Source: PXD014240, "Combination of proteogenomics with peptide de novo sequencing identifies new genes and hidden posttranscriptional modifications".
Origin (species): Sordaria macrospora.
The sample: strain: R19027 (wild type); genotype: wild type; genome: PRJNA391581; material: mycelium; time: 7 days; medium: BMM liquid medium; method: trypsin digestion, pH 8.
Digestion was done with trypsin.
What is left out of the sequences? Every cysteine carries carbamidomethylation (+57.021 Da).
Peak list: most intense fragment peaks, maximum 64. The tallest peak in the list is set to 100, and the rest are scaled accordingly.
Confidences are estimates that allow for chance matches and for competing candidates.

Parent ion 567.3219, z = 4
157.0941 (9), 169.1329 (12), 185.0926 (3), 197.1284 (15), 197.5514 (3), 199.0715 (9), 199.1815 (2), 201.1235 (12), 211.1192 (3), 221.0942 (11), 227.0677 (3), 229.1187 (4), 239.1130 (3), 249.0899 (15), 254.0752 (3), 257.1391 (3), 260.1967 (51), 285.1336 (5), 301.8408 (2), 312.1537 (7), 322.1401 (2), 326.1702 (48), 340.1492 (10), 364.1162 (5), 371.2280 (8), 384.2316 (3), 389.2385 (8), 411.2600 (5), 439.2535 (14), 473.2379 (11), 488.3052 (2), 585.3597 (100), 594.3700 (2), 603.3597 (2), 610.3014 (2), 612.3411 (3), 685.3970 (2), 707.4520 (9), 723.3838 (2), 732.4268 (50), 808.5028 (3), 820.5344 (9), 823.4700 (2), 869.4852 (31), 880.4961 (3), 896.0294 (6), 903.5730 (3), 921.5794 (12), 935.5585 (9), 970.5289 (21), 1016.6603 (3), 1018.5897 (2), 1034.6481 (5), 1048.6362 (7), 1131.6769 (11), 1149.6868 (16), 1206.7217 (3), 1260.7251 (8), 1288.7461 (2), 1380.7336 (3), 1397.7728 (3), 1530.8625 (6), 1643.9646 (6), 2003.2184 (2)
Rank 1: M[Oxidation]TDIINRPILLTHFPVEIK
Estimated probability: 0.99
Other candidates: n/a
Mass error: +1.3 ppm
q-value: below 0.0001
Species: Sordaria macrospora
Assigned peaks:
mz,ion
260.1967,y2
389.2385,y3
488.3052,y4
585.3597,y5
732.4268,y6
869.4852,y7
970.5289,y8
249.0899,b2
364.1162,b3
1397.7728,b12
371.2280,y3-18
185.0926,b2-64
221.0942,a2
169.1329,int(PV-28)
197.1284,int(PV)
201.1235,int(DI-28)
211.1192,int(TH-28)
229.1187,int(DI)
239.1130,int(TH)
257.1391,int(HF-28)
285.1336,int(HF)
326.1702,int(PVE)
384.2316,int(INR)
439.2535,int(PVEI)
473.2379,int(FPVE)